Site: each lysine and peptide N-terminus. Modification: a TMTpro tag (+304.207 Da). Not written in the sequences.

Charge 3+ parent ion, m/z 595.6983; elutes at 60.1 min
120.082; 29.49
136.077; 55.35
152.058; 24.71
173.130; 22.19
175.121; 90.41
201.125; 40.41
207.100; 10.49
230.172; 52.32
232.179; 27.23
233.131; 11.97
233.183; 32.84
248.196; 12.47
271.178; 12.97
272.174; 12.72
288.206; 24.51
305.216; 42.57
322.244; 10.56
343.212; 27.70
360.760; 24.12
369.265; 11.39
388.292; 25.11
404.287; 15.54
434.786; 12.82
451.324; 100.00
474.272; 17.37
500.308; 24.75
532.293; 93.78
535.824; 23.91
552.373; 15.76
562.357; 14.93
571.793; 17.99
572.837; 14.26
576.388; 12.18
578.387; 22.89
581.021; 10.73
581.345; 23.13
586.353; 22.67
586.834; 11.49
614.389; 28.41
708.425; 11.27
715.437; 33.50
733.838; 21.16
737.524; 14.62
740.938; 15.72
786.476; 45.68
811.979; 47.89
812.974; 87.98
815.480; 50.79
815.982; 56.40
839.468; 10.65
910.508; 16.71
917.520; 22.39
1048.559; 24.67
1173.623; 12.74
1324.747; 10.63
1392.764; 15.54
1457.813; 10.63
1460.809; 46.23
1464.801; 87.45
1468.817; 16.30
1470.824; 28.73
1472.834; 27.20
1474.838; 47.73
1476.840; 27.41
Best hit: KMMATYK - very strong
PTMs: only the fixed ones | Formula: C62[13C]21H140N12[15N]6O19S2 | Theoretical neutral mass: 1784.0510 Da | Share of listed intensity explained: 25% | Cleavages seen: 6 of 6 | Neutral mass: 1784.073 Da
Assigned peaks: 451.32 y1; 614.39 y2; 715.44 y3; 786.48 y4; 917.52 y5; 1048.56 y6; 737.52 b1; 369.27 b1^2; 434.79 b2^2; 500.31 b3^2; 535.82 b4^2; 586.35 b5^2; 136.08 imm(Y); 305.22 whole tag

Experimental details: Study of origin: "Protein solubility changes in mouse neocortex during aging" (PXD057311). The sample comes from Mus musculus. The sample: run type: fraction series; material: neocortex; fraction: basic pH fraction 42. The sample was digested using trypsin. Tandem mass spectra were obtained on Orbitrap Exploris 480 by means of HCD fragmentation.